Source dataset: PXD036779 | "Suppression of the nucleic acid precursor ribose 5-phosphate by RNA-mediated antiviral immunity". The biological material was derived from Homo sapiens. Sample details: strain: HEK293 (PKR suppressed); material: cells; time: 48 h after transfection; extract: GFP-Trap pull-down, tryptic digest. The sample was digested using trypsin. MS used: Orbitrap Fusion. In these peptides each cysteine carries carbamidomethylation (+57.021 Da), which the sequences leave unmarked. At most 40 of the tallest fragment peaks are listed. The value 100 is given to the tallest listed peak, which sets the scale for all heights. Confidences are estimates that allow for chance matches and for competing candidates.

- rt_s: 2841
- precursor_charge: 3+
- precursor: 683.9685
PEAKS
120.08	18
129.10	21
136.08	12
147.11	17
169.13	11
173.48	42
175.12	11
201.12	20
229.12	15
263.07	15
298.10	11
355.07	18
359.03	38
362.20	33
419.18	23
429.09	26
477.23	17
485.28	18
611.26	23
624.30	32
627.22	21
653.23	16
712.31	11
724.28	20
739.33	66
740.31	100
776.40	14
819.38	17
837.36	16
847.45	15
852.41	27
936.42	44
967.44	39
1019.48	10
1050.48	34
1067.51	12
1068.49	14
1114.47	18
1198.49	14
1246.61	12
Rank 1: IACHEEPVM[+15.9949]DLDFDSQK
Match probability: 99%
Could also be: -
Elemental formula: C86H132N22O32S2 | Theoretical neutral mass: 2048.8819 Da | Precursor error: +0.8 ppm | Matched intensity: 65% | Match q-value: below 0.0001 | Source protein: Guanine nucleotide-binding protein subunit beta-like protein 1 (GNB1L, Q9BYB4) | Location: 204-220 | Residues the ladder does not order: I1-E5, S15-Q16
Fragment assignments: 120.08: imm(F); 129.10: y1-H2O+; 147.11: y1+; 201.12: internal-DL-CO; 229.12: internal-DL; 263.07: internal-M[+15.9949]D; 298.10: internal-CH; 362.20: y3+; 419.18: b7++; 477.23: y4+; 611.26: b5+; 624.30: y5+; 712.31: a6+; 739.33: y6+; 740.31: b6+; 837.36: b7+; 852.41: y7+; 936.42: b8+; 967.44: y8+; 1050.48: y9-CH4SO+; 1114.47: y9+; 1198.49: b10+